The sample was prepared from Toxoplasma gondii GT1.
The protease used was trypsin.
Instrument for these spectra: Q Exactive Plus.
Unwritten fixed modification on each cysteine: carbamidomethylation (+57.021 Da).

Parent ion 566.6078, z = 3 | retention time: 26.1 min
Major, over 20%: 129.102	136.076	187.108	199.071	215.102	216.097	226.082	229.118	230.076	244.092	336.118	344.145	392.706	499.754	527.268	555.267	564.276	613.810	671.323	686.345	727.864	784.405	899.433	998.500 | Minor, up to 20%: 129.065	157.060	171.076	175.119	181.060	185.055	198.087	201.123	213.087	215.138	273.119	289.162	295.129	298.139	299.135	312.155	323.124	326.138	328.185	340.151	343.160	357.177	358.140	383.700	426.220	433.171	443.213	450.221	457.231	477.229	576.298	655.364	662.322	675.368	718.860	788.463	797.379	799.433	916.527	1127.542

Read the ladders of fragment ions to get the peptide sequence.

Precursor: m/z 566.6078; charge: 3+; neutral mass: 1696.802 Da.

y series, read from the C-terminus, starting from water plus a proton (19.018):
y1 175.119: +156.101 = R
y2 289.162: +114.043 = N
y3 426.220: +137.058 = H
y4 527.268: +101.048 = T
y5 655.364: +128.096 = K
y6 784.405: +129.041 = E
y7 899.433: +115.028 = D
y8 998.500: +99.067 = V
y9 1127.542: +129.042 = E
Spacing between the final y ion and MH+: 570.27 = a gap, not read here

b fragments, read from the N-terminus, starting with one proton (1.007):
b2 244.092: +243.085 = possibly D + Q, or E + N, or G + W (order not shown)
b3 357.177: +113.085 = L/I

Between the cleavages of b 357.177 and y 1127.542, by the precursor mass: 214.10 = possibly D + V (order not shown)

Partial sequence: {243.085}L{214.10}EVDEKTHNR. L is written for L/I.

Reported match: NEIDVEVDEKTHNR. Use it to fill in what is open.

243.085: NE, 243.086 by calculation
214.10: DV, 214.095 by calculation
Total: 1696.802 Da calculated, 1696.802 Da from the precursor.

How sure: firm, 99%
Peak assignments:
175.119,y1
187.108,DV-CO internal
201.123,ID-CO internal
215.102,DV internal
216.097,a2
226.082,b2-H2O
229.118,ID internal
244.092,b2
289.162,y2
328.185,y5(2+)
340.151,b3-NH3
344.145,DVE internal
357.177,b3
383.700,y6-H2O(2+)
392.706,y6(2+)
426.220,y3
443.213,DVEV internal
450.221,y7(2+)
457.231,EIDV internal
499.754,y8(2+)
527.268,y4
555.267,y9-H2O(2+)
564.276,y9(2+)
613.810,y10(2+)
655.364,y5
662.322,y11-H2O(2+)
671.323,y11(2+)
718.860,y12-H2O(2+)
727.864,y12(2+)
784.405,y6
899.433,y7
998.500,y8
1127.542,y9